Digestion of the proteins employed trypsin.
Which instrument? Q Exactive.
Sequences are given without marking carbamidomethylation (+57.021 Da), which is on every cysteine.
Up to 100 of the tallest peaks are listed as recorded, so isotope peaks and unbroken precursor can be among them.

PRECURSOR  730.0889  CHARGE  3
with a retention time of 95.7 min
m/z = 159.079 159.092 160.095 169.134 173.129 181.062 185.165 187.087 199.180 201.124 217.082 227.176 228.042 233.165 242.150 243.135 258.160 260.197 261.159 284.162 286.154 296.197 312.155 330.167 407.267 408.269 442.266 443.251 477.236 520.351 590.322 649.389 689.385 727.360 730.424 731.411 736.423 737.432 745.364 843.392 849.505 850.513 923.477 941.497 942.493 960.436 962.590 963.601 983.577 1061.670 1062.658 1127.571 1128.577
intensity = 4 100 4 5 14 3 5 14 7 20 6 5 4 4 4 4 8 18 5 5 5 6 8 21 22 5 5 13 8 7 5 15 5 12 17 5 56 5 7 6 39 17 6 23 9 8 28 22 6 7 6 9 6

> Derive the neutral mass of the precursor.
2187.245 Da, obtained as 3 × (m/z − 1.00728).

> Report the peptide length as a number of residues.
A total of 19 residues.

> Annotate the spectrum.
260.197,y2
407.267,y3
520.351,y4
649.389,y5
736.423,y6
849.505,y7
962.590,y8
1061.670,y9
201.124,b2
442.266,b4
745.364,b7
941.497,b9
1127.571,b10
296.197,b3-H2O
727.360,b7-H2O
923.477,b9-H2O
173.129,a2
199.180,int IL-CO
217.082,int TD
227.176,int IL
233.165,int IF-CO
242.150,int IQ
243.135,int EI
258.160,int VW-CO
261.159,int IF
284.162,int SPV
286.154,int VW
312.155,int LSE-H2O
330.167,int LSE
443.251,int ILSE
477.236,int SEIF
159.092,imm. W
160.095,imm. W iso1
408.269,y3 iso1
737.432,y6 iso1
850.513,y7 iso1
942.493,b9 iso1
963.601,y8 iso1
1128.577,b10 iso1

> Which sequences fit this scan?
LSIQTDSPVWVILSEIFLK, probability 99%

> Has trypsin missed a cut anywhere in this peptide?
Zero missed sites.

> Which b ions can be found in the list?
b2, b4, b7, b9 and b10.

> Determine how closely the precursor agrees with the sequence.
Against the calculated m/z of 730.0803, the error is +11.8 ppm.